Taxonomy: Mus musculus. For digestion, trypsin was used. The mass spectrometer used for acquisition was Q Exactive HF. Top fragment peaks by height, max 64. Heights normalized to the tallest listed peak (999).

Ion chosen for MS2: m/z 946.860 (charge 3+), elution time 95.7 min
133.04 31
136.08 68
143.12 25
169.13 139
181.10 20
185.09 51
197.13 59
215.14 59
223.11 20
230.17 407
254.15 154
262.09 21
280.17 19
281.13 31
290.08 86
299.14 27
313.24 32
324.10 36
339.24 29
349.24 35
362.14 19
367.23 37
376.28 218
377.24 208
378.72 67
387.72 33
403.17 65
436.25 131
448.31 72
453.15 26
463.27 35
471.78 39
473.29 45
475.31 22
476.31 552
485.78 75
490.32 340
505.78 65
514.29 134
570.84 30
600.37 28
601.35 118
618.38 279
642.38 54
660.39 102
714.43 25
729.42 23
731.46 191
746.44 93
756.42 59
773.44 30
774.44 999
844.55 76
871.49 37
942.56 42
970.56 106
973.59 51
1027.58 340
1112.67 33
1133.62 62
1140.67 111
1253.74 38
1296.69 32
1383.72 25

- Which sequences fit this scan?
  - [TMT6plex]-FVPSNPVGILTTSYC[Carbamidomethyl]ELLQNK[TMT6plex]	high

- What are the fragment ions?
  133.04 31 imm(C(cam))
136.08 68 imm(Y)
143.12 25 unknown
169.13 139 VP-CO internal
181.10 20 unknown
185.09 51 PS internal
197.13 59 VP internal
215.14 59 LT internal
223.11 20 unknown
230.17 407 tag ion
254.15 154 PVG internal
262.09 21 C[Carbamidomethyl]E-CO internal
280.17 19 unknown
281.13 31 PSN-H2O internal
290.08 86 C[Carbamidomethyl]E internal
299.14 27 PSN internal
313.24 32 unknown
324.10 36 YC[Carbamidomethyl] internal
339.24 29 unknown
349.24 35 a1
362.14 19 unknown
367.23 37 PVGI internal
376.28 218 y1
377.24 208 b1
378.72 67 unknown
387.72 33 unknown
403.17 65 C[Carbamidomethyl]EL internal
436.25 131 unknown
448.31 72 a2
453.15 26 YC[Carbamidomethyl]E internal
463.27 35 unknown
471.78 39 unknown
473.29 45 y2-NH3
475.31 22 unknown
476.31 552 b2
485.78 75 unknown
490.32 340 y2
505.78 65 unknown
514.29 134 unknown
570.84 30 unknown
600.37 28 y3-H2O
601.35 118 y3-NH3
618.38 279 y3
642.38 54 b4-H2O
660.39 102 b4
714.43 25 y4-NH3
729.42 23 unknown
731.46 191 y4
746.44 93 a5
756.42 59 b5-H2O
773.44 30 unknown
774.44 999 b5
844.55 76 y5
871.49 37 b6
942.56 42 a7
970.56 106 b7
973.59 51 y6
1027.58 340 b8
1112.67 33 a9
1133.62 62 y7
1140.67 111 b9
1253.74 38 b10
1296.69 32 y8
1383.72 25 y9

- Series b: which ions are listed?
  b1, b2, b4, b5, b6, b7, b8, b9 and b10.

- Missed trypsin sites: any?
  Missed cleavages: none.

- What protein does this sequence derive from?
  Protein phosphatase PTC7 homolog (Pptc7, Q6NVE9), residues 116 to 136.

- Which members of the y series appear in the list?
  y1, y2, y3, y4, y5, y6, y7, y8 and y9.